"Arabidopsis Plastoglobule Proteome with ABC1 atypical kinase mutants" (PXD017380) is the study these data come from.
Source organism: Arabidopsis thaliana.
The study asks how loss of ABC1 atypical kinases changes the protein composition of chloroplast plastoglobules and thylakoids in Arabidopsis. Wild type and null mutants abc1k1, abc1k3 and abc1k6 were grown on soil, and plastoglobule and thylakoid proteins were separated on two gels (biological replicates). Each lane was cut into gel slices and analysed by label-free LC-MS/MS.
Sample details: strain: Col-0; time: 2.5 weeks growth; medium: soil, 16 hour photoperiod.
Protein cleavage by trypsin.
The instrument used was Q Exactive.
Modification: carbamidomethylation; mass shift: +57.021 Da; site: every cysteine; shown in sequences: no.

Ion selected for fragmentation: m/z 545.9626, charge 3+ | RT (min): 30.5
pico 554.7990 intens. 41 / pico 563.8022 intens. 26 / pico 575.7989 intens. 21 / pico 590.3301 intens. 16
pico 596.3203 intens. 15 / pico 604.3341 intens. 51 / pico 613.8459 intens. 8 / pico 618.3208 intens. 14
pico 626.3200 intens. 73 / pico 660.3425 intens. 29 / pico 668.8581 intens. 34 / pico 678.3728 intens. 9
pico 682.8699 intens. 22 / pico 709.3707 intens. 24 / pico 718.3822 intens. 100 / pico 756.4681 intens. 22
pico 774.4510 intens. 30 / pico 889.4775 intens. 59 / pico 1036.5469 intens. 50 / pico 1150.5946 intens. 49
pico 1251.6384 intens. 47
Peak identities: 774.45: y6, 889.48: y7, 1036.55: y8, 1150.59: y9, 575.80: y9++, 1251.64: y10, 626.32: y10++, 682.87: y11++, 718.38: y12++
Candidate sequences:
#1 TVALTNFDTERLQK (99%)
PTMs: none; Mass error: +1.9 ppm; Intensity explained: 61%; Backbone bonds with an ion: 7 of 13; Precursor neutral mass: 1634.866 Da; Order taken from the database: T1-V2, T9-K14